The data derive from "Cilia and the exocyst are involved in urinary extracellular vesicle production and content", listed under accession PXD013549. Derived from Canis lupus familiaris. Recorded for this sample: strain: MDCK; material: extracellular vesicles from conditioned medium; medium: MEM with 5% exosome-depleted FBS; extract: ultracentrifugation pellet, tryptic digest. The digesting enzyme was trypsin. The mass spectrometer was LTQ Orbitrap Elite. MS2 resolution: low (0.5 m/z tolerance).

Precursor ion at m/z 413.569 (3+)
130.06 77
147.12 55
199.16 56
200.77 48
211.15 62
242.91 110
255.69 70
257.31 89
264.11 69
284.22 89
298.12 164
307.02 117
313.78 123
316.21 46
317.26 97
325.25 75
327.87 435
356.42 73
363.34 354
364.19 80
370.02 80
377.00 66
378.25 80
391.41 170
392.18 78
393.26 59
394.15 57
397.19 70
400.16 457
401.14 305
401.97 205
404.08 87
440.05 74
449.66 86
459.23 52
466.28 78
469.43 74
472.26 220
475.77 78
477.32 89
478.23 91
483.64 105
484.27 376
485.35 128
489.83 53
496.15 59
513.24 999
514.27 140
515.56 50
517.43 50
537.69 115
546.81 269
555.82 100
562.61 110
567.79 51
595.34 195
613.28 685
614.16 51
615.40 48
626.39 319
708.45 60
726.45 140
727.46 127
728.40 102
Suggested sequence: REVEIQSHLK
Chance of being right: 99%
Calculated monoisotopic mass: 1237.6779 Da
Share of listed intensity explained: 20%
Bond coverage: 6 of 9
From protein: non-specific serine/threonine protein kinase (A0A8I3PVD0)
Residues: 68-77
Measured neutral mass: 1237.685 Da
Annotated peaks: y1 +K at 147.12, y3 +HL at 397.19, y4 +S at 484.27, y5++ +Q at 307.02, y6++ +I at 363.34, y8++ +VE at 477.32, b6++ at 378.25, b9++ +SHL at 546.81, y1-NH3 at 130.06, y4-H2O at 466.28, y4++ or y6+++ at 242.91, y4 isotope at 485.35